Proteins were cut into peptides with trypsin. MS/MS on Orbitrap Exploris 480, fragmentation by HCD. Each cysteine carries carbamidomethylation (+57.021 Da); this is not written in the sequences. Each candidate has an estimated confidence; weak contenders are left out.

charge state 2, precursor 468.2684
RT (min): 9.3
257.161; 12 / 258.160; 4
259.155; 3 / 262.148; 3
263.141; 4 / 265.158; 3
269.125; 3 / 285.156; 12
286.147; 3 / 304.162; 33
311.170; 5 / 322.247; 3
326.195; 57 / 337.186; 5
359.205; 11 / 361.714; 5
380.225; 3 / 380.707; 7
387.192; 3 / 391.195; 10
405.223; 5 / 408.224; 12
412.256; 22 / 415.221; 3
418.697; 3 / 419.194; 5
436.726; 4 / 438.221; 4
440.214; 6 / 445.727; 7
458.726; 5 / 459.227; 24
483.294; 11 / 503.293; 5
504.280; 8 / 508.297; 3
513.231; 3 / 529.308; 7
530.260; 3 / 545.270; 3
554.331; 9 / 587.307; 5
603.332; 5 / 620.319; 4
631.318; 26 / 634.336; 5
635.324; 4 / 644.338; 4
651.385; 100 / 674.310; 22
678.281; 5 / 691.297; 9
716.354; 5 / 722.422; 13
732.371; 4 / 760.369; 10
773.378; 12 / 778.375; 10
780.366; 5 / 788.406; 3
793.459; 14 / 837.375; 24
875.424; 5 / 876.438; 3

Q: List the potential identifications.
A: AAAAPAAPAPK
Estimated confidence: firm, 99%

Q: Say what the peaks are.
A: 651.385 (y7) | 326.195 (y7^2+) | 412.256 (y4) | 793.459 (y9) | 722.422 (y8) | 285.156 (b4) | 257.161 (a4) | 408.224 (PAAPA internal) | 483.294 (y5) | 554.331 (y6) | 603.332 (b8-H2O) | 361.714 (y8^2+) | 311.170 (AAAP internal) | 337.186 (PAAP internal)

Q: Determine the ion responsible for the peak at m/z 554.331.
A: That peak, m/z 554.331, is y6: the last 6 residues (AAPAPK), charge 1+.

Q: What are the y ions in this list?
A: y4, y5, y6, y7, y8 and y9.

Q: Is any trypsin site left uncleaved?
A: Missed sites: 0.

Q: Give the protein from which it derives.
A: Protein kinase (BHS09_05585, A0AAE6KQS2), residues 223 to 233 (other genes whose proteins hold it: 1).